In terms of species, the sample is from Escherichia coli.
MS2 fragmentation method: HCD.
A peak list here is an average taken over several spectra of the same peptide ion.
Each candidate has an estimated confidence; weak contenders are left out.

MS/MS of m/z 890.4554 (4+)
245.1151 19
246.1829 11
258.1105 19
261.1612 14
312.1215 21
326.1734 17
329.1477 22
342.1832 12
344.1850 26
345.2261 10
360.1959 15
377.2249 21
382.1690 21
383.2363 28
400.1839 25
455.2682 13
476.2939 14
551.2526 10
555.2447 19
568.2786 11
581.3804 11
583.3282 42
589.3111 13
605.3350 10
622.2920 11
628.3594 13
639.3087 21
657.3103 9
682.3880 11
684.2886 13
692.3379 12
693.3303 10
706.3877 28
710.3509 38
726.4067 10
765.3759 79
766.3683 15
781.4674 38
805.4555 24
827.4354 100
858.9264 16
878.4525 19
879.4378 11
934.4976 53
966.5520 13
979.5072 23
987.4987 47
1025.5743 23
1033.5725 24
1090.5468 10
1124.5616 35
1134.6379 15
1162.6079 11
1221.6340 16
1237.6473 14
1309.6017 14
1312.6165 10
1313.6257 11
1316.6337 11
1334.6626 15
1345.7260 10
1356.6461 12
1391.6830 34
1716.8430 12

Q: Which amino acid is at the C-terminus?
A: K, lysine.

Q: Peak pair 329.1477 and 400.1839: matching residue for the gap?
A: Measured gap 71.0362 versus residue mass 71.0371: a match to alanine (A).

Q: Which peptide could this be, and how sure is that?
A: QEAAPAAAPAPAAGVKEVNVPDIGGDEVEVTEVMVK
Estimated probability: 99%

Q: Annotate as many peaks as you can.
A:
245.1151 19 ?
246.1829 11 y2
258.1105 19 b2
261.1612 14 ?
312.1215 21 b3-NH3
326.1734 17 internal PDI
329.1477 22 b3
342.1832 12 ?
344.1850 26 ?
345.2261 10 ?
360.1959 15 y3-NH3
377.2249 21 y3
382.1690 21 ?
383.2363 28 ?
400.1839 25 b4
455.2682 13 ?
476.2939 14 y4
551.2526 10 b6-NH3
555.2447 19 internal PDIGGD
568.2786 11 b6
581.3804 11 ?
583.3282 42 ?
589.3111 13 ?
605.3350 10 y5
622.2920 11 b7-NH3
628.3594 13 ?
639.3087 21 b7
657.3103 9 ?
682.3880 11 ?
684.2886 13 ?
692.3379 12 b8-H2O
693.3303 10 b8-NH3
706.3877 28 y6
710.3509 38 b8
726.4067 10 ?
765.3759 79 ?
766.3683 15 ?
781.4674 38 ?
805.4555 24 y7
827.4354 100 ?
858.9264 16 y16²⁺
878.4525 19 b10
879.4378 11 ?
934.4976 53 y8
966.5520 13 ?
979.5072 23 ?
987.4987 47 ?
1025.5743 23 ?
1033.5725 24 y9
1090.5468 10 ?
1124.5616 35 ?
1134.6379 15 ?
1162.6079 11 y10
1221.6340 16 y23²⁺
1237.6473 14 ?
1309.6017 14 ?
1312.6165 10 ?
1313.6257 11 ?
1316.6337 11 ?
1334.6626 15 y12
1345.7260 10 ?
1356.6461 12 ?
1391.6830 34 y13
1716.8430 12 y16

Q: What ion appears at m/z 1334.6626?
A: The peak at m/z 1334.6626 belongs to y12, i.e. the last 12 residues (GDEVEVTEVMVK), charge 1+.

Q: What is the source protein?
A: Dihydrolipoyllysine-residue acetyltransferase component of pyruvate dehydrogenase complex (aceF, P06959), residues 192 to 227.